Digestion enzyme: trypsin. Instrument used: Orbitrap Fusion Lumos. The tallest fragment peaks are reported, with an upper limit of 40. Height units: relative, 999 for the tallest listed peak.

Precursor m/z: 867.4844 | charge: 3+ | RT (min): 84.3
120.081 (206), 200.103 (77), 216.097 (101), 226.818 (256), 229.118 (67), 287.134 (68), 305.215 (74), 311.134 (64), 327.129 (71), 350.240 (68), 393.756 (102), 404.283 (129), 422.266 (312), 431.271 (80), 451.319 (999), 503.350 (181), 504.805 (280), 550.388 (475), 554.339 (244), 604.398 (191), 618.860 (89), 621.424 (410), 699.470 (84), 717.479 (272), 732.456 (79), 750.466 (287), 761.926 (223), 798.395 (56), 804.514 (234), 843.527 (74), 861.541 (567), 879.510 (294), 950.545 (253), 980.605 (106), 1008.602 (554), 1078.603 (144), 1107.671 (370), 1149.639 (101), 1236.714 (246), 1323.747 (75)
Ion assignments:
451.32,y1
550.39,y2
621.42,y3
750.47,y4
879.51,y5
950.55,y6
1078.60,y7
1149.64,y8
404.28,b1
503.35,b2
604.40,b3
717.48,b4
804.51,b5
861.54,b6
1008.60,b7
1107.67,b8
1236.71,b9
1323.75,b10
732.46,y4-H2O
699.47,b4-H2O
843.53,b6-H2O
980.61,a7
200.10,int QA
216.10,int SQ
229.12,int VE
287.13,int SQA
120.08,imm(F)
305.22,intact tag
Candidate: [TMTpro]-VVTLSGFVESQAQAEEAVK[TMTpro]
Estimated probability: 99%
Not ruled out: none
Theoretical neutral mass: 2599.4354 Da; Precursor error: -1.6 ppm; Cleavages seen: 18 of 18; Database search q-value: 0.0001; Residues the ladder does not order: none